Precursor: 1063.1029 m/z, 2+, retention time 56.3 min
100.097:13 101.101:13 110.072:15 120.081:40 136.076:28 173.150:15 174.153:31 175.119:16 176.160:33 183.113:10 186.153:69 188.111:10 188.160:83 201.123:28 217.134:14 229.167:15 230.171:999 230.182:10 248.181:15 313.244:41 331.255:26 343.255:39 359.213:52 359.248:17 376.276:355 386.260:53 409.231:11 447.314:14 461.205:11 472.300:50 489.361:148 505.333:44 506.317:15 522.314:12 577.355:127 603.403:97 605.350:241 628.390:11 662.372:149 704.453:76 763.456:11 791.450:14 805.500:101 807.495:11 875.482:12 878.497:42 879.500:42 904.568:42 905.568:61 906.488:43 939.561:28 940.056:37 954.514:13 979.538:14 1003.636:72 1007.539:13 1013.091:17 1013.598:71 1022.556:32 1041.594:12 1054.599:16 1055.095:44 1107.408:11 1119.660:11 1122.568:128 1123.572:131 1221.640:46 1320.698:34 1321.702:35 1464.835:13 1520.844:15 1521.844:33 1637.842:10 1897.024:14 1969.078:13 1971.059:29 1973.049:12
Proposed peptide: (+229.16)-FK(+100.02)GPFTDVVTTNLK(+229.16) [strong]
Calculated monoisotopic mass: 2124.1873 Da
Precursor error: +1.9 ppm
Matched intensity: 70%
Organism: Mus musculus
Ion assignments:
| m/z | ion |
|---|---|
| 120.081 | imm F |
| 183.113 | internal VT-18 |
| 201.123 | internal VT |
| 230.171 | intact tag |
| 359.248 | y1-17 |
| 376.276 | y1 |
| 461.205 | internal PFTD |
| 489.361 | y2 |
| 577.355 | a2 |
| 603.403 | y3 |
| 605.350 | b2 |
| 662.372 | b3 |
| 704.453 | y4 |
| 805.500 | y5 |
| 878.497 | a5 |
| 879.500 | a5+i |
| 904.568 | y6 |
| 906.488 | b5 |
| 1003.636 | y7 |
| 1007.539 | b6 |
| 1122.568 | b7 |
| 1123.572 | b7+i |
| 1221.640 | b8 |
| 1320.698 | b9 |
| 1321.702 | b9+i |
| 1520.844 | y12 |

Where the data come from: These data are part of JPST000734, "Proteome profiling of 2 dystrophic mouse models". The material is from Mus musculus. Experimental condition: strain: C57BL/6 background; material: tibialis anterior muscle; health: mixed: healthy and Duchenne muscular dystrophy models; time: 80 weeks of age; multiplexed genotypes: wild type, mdx, mdx52 (3 mice each); fraction: IEF fraction 40. Digestion was done with trypsin. Precursors were fragmented using HCD; instrument: Q Exactive.